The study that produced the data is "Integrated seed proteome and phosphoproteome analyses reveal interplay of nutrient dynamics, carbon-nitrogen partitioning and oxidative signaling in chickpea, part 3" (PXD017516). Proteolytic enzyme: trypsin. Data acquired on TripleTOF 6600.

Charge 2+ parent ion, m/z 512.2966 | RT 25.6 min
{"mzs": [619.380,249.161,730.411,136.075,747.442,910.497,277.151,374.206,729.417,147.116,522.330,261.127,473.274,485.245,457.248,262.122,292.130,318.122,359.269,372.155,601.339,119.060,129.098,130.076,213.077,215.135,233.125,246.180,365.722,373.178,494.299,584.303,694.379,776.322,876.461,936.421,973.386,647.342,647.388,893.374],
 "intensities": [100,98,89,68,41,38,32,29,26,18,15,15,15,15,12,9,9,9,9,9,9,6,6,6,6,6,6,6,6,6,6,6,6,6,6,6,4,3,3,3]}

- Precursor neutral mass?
  The neutral mass is 1022.579 Da, from (m/z − 1.00728) × 2.

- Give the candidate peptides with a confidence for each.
  LYQPYLVK (high)

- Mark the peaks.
    246.180 y2+
  359.269 y3+
  522.330 y4+
  619.380 y5+
  747.442 y6+
  910.497 y7+
  277.151 b2+
  730.411 y6-NH3+
  485.245 b4-NH3+
  249.161 a2+
  292.130 internal YQ
  374.206 internal PYL
  473.274 internal PYLV
  136.075 imm(Y)

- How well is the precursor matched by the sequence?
  The computed m/z is 512.2973; the error is therefore -1.4 ppm.

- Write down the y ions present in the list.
  y2, y3, y4, y5, y6 and y7.

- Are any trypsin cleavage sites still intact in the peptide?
  None.